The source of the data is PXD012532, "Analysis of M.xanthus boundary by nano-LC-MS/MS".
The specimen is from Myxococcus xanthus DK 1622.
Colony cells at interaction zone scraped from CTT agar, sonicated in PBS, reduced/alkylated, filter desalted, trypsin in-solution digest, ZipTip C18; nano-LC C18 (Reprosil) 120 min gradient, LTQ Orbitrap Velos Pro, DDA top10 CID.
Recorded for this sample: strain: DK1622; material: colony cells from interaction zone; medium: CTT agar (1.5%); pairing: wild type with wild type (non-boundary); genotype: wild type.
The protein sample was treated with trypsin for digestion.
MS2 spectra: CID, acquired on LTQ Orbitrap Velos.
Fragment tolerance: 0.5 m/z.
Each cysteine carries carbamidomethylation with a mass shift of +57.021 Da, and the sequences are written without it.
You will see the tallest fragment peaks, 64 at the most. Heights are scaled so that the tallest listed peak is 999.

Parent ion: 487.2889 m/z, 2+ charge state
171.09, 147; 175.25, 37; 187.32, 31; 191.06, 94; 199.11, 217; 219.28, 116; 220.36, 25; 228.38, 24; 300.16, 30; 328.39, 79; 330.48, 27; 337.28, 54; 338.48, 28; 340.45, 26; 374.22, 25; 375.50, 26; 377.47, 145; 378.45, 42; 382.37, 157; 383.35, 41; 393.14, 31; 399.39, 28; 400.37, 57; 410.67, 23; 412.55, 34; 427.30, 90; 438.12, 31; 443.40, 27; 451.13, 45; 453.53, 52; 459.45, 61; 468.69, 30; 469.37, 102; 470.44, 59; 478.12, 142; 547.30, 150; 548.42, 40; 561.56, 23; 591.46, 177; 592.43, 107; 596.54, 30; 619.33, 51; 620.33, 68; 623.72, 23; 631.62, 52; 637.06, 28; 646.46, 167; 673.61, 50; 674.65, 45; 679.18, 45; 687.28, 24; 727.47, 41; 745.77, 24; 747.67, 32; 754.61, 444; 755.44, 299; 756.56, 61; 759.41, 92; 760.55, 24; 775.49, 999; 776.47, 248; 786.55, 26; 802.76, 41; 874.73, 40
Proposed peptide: VVEVPVGFK
Confidence: probable, 95%
Error: -1.2 ppm
Backbone bonds with an ion: 3 of 8
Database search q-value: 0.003
From protein: Phosphoglucomutase (pgm, Q1D2S8)
Neutral mass: 972.563 Da
Order not shown by the fragments: P5-K9
Peak annotations:
171.09, 147 a2; 175.25, 37 ?; 187.32, 31 ?; 191.06, 94 ?; 199.11, 217 b2; 219.28, 116 ?; 220.36, 25 ?; 228.38, 24 ?; 300.16, 30 a3; 328.39, 79 ?; 330.48, 27 ?; 337.28, 54 ?; 338.48, 28 ?; 340.45, 26 ?; 374.22, 25 ?; 375.50, 26 ?; 377.47, 145 ?; 378.45, 42 ?; 382.37, 157 ?; 383.35, 41 ?; 393.14, 31 ?; 399.39, 28 ?; 400.37, 57 ?; 410.67, 23 ?; 412.55, 34 ?; 427.30, 90 b4; 438.12, 31 ?; 443.40, 27 ?; 451.13, 45 ?; 453.53, 52 ?; 459.45, 61 ?; 468.69, 30 ?; 469.37, 102 ?; 470.44, 59 ?; 478.12, 142 precursor-H2O(2+); 547.30, 150 y5; 548.42, 40 y5 M+1; 561.56, 23 ?; 591.46, 177 ?; 592.43, 107 ?; 596.54, 30 ?; 619.33, 51 ?; 620.33, 68 ?; 623.72, 23 ?; 631.62, 52 ?; 637.06, 28 ?; 646.46, 167 y6; 673.61, 50 ?; 674.65, 45 ?; 679.18, 45 ?; 687.28, 24 ?; 727.47, 41 ?; 745.77, 24 ?; 747.67, 32 ?; 754.61, 444 ?; 755.44, 299 ?; 756.56, 61 ?; 759.41, 92 ?; 760.55, 24 ?; 775.49, 999 y7; 776.47, 248 y7 M+1; 786.55, 26 ?; 802.76, 41 ?; 874.73, 40 ?